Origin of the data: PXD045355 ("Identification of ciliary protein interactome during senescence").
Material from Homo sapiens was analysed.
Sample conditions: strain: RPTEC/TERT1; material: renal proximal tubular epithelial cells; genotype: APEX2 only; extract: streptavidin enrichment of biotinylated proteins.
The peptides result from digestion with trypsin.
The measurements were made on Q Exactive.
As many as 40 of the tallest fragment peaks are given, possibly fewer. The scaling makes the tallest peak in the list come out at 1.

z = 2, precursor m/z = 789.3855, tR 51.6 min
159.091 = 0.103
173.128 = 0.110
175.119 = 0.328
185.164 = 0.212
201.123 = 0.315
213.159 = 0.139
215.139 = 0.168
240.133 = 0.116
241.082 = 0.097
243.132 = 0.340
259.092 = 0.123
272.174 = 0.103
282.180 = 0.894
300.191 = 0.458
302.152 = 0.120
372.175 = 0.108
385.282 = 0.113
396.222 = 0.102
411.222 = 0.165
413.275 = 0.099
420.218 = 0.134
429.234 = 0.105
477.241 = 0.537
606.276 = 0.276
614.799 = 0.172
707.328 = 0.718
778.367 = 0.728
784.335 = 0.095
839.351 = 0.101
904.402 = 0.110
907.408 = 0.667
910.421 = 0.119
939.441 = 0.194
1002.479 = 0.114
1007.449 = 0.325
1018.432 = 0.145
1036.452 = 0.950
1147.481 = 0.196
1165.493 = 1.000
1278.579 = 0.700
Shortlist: {"LSVLEEEATEGGTSR": "99%"}
Molecular formula: C64H108N18O28
Calculated mass: 1576.7580 Da
Error: -1.0 ppm
Bond coverage: 10 of 14
Species: Homo sapiens
Observed mass: 1576.756 Da
Ions assigned:
159.091 = 0.103 "?"
173.128 = 0.110 "a2"
175.119 = 0.328 "y1"
185.164 = 0.212 "VL-CO internal"
201.123 = 0.315 "b2"
213.159 = 0.139 "VL internal"
215.139 = 0.168 "LE-CO internal"
240.133 = 0.116 "?"
241.082 = 0.097 "EE-H2O internal"
243.132 = 0.340 "LE internal"
259.092 = 0.123 "EE internal"
272.174 = 0.103 "?"
282.180 = 0.894 "b3-H2O"
300.191 = 0.458 "b3"
302.152 = 0.120 "?"
372.175 = 0.108 "LEE internal"
385.282 = 0.113 "a4"
396.222 = 0.102 "?"
411.222 = 0.165 "?"
413.275 = 0.099 "b4"
420.218 = 0.134 "y4"
429.234 = 0.105 "SVLE internal"
477.241 = 0.537 "y5"
606.276 = 0.276 "?"
614.799 = 0.172 "?"
707.328 = 0.718 "y7"
778.367 = 0.728 "y8"
784.335 = 0.095 "?"
839.351 = 0.101 "?"
904.402 = 0.110 "?"
907.408 = 0.667 "y9"
910.421 = 0.119 "?"
939.441 = 0.194 "?"
1002.479 = 0.114 "?"
1007.449 = 0.325 "?"
1018.432 = 0.145 "y10-H2O"
1036.452 = 0.950 "y10"
1147.481 = 0.196 "y11-H2O"
1165.493 = 1.000 "y11"
1278.579 = 0.700 "y12"